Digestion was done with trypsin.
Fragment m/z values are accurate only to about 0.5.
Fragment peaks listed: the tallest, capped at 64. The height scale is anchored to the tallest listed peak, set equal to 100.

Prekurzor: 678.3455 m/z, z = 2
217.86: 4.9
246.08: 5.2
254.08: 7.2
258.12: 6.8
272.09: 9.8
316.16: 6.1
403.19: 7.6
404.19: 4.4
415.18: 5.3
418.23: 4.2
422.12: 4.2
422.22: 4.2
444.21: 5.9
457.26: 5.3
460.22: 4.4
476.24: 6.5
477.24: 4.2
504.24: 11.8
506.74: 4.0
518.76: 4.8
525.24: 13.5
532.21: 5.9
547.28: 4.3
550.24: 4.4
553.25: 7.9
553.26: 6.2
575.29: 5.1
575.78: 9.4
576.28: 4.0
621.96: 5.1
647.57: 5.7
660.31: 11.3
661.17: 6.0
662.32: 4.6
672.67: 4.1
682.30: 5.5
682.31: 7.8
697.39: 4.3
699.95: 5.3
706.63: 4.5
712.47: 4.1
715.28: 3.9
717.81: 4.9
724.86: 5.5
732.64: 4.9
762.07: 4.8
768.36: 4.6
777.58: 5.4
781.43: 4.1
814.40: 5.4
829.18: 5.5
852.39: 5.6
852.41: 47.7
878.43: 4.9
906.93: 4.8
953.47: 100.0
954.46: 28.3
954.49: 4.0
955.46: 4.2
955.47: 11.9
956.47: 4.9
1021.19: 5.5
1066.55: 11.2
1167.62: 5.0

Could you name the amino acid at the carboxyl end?
Lysine, written K.

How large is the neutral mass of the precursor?
From (m/z − 1.00728) × 2 we get 1354.676 Da.

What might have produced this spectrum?
STTITGLEMFQK
Confidence: high
Not ruled out: none found

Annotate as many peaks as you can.
y_3 +FQK (422.12) | y_4 +M (553.25) | y_5 +E (682.31) | y_7 +GL (852.41) | y_8 +T (953.47) | y_9 +I (1066.55) | y_10 +T (1167.62) | b_4 (403.19) | b_5 +T (504.24) | y_2-NH3 (258.12) | b_3-H2O (272.09) | a_5 (476.24) | y_9-H2O 2+ or y_9-NH3 2+ (525.24) | y_10-H2O 2+ or y_10-NH3 2+ (575.78) | y_8 iso1 (954.46)

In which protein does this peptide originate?
Elongation factor Tu, chloroplastic (tufA, P02991), residues 263 to 274.

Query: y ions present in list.
y3, y4, y5, y7, y8, y9 and y10.

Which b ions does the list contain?
b4 and b5.

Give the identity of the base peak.
The ion observed at m/z 953.47 is y_8. It represents the last 8 residues (TGLEMFQK), charge 1+.